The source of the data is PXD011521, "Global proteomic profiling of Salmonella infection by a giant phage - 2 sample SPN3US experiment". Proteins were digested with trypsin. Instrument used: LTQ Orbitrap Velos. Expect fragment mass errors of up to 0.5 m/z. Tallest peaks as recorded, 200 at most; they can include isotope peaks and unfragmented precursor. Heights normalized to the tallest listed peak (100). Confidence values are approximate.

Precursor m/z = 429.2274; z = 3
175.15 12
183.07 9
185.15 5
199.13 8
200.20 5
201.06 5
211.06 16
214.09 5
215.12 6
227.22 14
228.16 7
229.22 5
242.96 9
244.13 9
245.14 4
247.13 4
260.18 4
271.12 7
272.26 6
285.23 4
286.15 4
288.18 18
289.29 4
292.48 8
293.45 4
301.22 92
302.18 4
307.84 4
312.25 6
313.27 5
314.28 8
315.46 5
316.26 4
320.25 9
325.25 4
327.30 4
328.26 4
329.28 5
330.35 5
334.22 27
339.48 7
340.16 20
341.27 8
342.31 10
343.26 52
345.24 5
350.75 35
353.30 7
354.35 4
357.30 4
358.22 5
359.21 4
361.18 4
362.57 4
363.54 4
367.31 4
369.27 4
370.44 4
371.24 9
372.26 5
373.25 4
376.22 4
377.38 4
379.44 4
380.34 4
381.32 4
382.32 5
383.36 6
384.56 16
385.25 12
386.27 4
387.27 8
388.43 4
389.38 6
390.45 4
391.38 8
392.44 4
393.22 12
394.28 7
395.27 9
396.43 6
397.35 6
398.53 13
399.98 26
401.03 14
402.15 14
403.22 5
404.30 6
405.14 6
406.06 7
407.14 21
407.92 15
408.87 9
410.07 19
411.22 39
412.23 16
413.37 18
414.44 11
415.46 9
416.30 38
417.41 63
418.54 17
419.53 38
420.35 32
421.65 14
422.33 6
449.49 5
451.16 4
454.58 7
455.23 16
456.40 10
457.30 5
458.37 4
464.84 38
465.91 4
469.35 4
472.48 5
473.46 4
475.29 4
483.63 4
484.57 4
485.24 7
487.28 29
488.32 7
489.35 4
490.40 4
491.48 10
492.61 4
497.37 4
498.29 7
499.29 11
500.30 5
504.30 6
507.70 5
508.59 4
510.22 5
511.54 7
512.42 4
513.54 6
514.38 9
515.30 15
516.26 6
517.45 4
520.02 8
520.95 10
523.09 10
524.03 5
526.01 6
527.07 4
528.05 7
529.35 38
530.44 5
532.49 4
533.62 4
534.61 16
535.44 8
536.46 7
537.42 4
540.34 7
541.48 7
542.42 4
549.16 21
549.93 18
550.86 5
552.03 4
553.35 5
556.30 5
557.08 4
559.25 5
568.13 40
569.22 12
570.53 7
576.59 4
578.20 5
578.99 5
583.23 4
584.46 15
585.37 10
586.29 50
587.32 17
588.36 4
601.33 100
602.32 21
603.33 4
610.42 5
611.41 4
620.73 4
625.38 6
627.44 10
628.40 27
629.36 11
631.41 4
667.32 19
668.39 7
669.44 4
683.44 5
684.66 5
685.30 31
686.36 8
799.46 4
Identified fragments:
175.15,y1 +R
288.18,y2 +I
416.30,y3 +Q
487.28,y4 +A
601.33,y5 +N
301.22,y5^2
350.75,y6^2 +V
464.84,y8^2 +DL
529.35,y9^2 +E
586.29,b5
685.30,b6 +V
343.26,b6^2
211.06,b2-18
340.16,b3-18
667.32,b6-18
488.32,y4 M+1
587.32,b5 M+1
602.32,y5 M+1
668.39,b6-18 M+1
686.36,b6 M+1
Plausible peptides:
  EVEDLVNAQIR [near certain, 99%]
Modified residues: none | Molecular formula: C54H92N16O20 | Precursor neutral mass: 1284.660 Da | Stretches of unproven order: E1-V2, D4-L5